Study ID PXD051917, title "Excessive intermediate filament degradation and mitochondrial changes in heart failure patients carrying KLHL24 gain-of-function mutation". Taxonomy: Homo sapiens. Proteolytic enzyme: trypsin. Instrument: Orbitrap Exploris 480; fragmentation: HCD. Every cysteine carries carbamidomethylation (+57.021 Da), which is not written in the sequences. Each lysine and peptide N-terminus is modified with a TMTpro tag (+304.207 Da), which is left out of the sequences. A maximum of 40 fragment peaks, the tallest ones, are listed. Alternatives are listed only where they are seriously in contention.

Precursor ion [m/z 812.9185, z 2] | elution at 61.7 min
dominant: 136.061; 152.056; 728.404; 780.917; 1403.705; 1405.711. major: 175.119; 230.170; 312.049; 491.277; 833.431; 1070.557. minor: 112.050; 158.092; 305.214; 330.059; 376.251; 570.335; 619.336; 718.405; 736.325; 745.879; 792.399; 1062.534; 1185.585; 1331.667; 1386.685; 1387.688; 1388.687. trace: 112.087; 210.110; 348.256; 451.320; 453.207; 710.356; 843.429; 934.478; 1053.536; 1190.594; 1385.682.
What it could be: {"ADQVDTQQLM[Oxidation]R": "near certain"}
Elemental formula: C60[13C]7H114N18[15N]2O24S
Precursor mass error: +0.8 ppm
Cleavages seen: 9 of 10
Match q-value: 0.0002
Source protein: EH domain-containing protein 4 (EHD4, Q9H223)
Organism: Homo sapiens
Neutral mass: 1623.822 Da
Order not fixed by the main ion series: L9-M10
Matched peaks:
ion	m/z
immonium R-NH3	112.087
y1-NH3	158.092
y1	175.119
intact tag	305.214
a1	348.256
b1	376.251
b2	491.277
b3	619.336
b4	718.405
y6-CH4SO	728.404
p-CH4SO²⁺	780.917
y6	792.399
b5	833.431
y7-CH4SO	843.429
b6	934.478
b7	1062.534
y9-CH4SO	1070.557
y10-CH4SO	1185.585
b8	1190.594